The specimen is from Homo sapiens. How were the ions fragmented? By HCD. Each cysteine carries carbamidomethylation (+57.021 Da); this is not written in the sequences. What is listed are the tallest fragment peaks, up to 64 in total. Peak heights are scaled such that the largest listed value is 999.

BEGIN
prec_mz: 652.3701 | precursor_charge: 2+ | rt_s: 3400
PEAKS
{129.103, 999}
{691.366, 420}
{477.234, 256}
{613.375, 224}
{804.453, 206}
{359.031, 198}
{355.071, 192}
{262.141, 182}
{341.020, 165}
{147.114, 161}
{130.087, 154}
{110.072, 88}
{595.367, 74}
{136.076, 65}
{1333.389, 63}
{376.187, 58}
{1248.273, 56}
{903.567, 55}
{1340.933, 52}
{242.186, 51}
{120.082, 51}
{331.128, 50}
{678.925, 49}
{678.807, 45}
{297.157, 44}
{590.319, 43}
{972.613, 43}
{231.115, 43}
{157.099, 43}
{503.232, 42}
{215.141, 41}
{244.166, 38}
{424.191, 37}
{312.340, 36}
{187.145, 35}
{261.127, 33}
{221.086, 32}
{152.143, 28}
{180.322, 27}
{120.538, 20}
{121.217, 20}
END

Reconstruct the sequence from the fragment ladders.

The 2+ precursor at m/z 652.3701 corresponds to a neutral mass of 1302.726 Da.

y ions, from the C-terminus, starting at water plus a proton (19.018):
y1 147.114: +128.096 = K
y2 262.141: +115.027 = D
y3 376.187: +114.046 = N
y4 477.234: +101.047 = T
y5 590.319: +113.085 = L/I
y6 691.366: +101.047 = T
y7 804.453: +113.087 = L/I
How far from the last y ion to MH+? 499.28 = a stretch that the mass alone does not identify

Putting the steps together: [gap 499.28]LTLTNDK. This is not a full sequence. I and L are not distinguished.

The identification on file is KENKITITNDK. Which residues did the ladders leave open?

Gap 499.28 -> KENK (499.275)
The peptide's calculated mass is 1302.714 Da.

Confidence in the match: 99%
Fragment matches:
y1-H2O+ 129.103
y1-NH3+ 130.087
y1+ 147.114
y2+ 262.141
internal-TND 331.128
y3+ 376.187
y4+ 477.234
y5+ 590.319
b5-H2O+ 595.367
b5+ 613.375
y6+ 691.366
y7+ 804.453